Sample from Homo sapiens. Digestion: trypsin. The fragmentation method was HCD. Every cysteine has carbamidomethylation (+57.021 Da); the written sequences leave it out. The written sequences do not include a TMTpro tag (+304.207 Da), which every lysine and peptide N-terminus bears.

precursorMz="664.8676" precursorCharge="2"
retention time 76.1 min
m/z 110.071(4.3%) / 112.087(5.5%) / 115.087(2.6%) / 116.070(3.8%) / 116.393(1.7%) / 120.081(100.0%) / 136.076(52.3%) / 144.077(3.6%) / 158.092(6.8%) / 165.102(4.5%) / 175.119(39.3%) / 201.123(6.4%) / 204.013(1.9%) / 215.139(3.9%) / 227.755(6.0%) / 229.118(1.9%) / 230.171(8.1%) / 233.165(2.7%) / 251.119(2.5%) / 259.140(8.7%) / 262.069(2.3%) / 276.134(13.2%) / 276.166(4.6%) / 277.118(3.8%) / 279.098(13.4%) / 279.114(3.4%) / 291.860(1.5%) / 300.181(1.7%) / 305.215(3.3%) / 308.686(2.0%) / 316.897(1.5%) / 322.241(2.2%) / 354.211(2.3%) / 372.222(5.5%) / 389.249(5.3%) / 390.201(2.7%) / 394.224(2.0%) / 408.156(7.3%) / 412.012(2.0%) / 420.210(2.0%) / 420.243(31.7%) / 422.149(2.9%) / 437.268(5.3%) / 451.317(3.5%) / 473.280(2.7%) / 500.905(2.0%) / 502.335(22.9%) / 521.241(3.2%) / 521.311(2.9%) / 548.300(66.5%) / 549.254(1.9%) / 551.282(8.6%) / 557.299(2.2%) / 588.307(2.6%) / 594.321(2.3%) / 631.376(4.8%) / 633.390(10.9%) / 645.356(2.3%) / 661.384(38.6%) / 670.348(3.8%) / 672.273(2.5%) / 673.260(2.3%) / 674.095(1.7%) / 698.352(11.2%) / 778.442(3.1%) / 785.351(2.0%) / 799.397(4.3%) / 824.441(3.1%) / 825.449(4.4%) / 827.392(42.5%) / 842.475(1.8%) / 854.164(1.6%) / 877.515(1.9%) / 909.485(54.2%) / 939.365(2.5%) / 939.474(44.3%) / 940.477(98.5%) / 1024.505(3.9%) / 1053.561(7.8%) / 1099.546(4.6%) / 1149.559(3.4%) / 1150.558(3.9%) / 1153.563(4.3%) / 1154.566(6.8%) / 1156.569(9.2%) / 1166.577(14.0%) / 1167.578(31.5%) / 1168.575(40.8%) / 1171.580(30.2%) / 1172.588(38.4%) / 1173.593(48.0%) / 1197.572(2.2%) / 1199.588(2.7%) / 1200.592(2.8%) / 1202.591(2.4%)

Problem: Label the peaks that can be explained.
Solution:
| m/z | ion |
|---|---|
| 175.119 | y1 +R |
| 276.166 | y2 +T |
| 389.249 | y3 +L |
| 502.335 | y4 +I |
| 631.376 | y5 +E |
| 778.442 | y6 +F |
| 909.485 | y7 +M |
| 420.243 | b1 +D |
| 551.282 | b2 +M |
| 698.352 | b3 +F |
| 827.392 | b4 +E |
| 940.477 | b5 +I |
| 1053.561 | b6 +L |
| 158.092 | y1-NH3 |
| 259.140 | y2-NH3 |
| 372.222 | y3-NH3 |
| 799.397 | a4 |
| 215.139 | LT internal |
| 251.119 | MF-CO internal |
| 277.118 | FE internal |
| 279.114 | MF internal |
| 390.201 | FEI internal |
| 408.156 | MFE internal |
| 521.241 | MFEI internal |
| 112.087 | immonium R-NH3 |
| 120.081 | immonium F |
| 305.215 | intact tag |

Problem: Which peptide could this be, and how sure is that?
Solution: DMFEILTR
ID confidence: 99%

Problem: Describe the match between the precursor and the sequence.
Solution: The error is +5.7 ppm, given a calculated m/z of 664.8638.